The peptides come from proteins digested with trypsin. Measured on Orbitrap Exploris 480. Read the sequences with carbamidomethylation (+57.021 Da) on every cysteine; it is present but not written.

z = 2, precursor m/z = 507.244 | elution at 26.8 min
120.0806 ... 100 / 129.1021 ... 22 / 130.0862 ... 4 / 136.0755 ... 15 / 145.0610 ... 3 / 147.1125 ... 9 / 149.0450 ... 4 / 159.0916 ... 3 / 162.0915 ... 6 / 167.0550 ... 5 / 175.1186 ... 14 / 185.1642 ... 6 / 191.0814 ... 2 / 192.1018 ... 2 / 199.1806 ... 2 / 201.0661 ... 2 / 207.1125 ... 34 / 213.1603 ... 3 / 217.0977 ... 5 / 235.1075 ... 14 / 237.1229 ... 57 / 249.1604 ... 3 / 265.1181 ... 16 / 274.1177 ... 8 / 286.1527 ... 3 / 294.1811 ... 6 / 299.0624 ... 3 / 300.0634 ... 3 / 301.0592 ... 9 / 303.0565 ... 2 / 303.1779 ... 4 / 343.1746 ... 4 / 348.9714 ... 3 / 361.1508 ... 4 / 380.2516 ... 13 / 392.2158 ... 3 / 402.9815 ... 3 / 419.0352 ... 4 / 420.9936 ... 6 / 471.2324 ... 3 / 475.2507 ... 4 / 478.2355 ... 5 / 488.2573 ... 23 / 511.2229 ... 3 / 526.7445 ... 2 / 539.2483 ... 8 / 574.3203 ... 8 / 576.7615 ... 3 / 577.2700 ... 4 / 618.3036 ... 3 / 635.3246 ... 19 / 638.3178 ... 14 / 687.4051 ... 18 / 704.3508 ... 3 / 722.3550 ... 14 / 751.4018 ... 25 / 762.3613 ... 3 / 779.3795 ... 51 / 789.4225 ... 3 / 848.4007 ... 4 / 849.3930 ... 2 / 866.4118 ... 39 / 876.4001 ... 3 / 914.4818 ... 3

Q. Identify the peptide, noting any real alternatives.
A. FSGSFGQQR
Probability correct: 99%

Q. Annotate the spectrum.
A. {"F immonium": 120.0806, "y7+": 779.3795, "y8+": 866.4118, "a2+": 207.1125, "y4+": 488.2573, "y5+": 635.3246, "b2+": 235.1075, "y1+": 175.1186, "y6+": 722.3550, "b3-H2O+": 274.1177, "b2-H2O+": 217.0977, "y8-H2O+": 848.4007, "b4-H2O+": 361.1508, "y2+": 303.1779, "y4-NH3+": 471.2324, "y6-H2O+": 704.3508, "y2-NH3+": 286.1527, "internal-SG": 145.0610, "y5-NH3+": 618.3036}

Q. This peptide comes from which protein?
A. Soluble scavenger receptor cysteine-rich domain-containing protein SSC5D (LOC127367859, A0A8C4EB76), residues 589 to 597.